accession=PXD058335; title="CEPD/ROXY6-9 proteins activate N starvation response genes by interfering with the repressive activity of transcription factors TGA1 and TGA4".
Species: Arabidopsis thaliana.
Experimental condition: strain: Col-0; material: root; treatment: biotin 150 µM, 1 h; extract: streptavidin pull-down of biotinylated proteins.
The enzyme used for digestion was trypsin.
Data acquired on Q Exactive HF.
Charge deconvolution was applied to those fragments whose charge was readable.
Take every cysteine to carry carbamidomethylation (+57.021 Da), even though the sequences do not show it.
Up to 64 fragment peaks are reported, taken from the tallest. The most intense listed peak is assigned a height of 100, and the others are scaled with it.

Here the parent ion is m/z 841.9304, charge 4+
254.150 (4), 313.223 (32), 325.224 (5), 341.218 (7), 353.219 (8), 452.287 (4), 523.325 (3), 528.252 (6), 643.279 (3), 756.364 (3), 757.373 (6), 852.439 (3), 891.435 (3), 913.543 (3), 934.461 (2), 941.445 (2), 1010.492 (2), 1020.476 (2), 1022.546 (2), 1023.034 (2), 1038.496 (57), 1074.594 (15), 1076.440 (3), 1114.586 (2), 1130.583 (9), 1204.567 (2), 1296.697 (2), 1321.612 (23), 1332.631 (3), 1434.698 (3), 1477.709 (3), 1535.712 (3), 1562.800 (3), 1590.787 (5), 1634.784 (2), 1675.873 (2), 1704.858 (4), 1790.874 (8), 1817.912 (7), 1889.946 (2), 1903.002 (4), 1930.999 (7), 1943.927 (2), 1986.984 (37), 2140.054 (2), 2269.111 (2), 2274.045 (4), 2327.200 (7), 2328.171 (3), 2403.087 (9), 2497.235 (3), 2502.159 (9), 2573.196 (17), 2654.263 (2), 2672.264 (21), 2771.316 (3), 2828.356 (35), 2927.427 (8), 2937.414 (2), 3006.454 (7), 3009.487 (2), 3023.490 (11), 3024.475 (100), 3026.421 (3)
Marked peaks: nothing assigned
ID: no peptide assigned
Observed mass: 3363.692 Da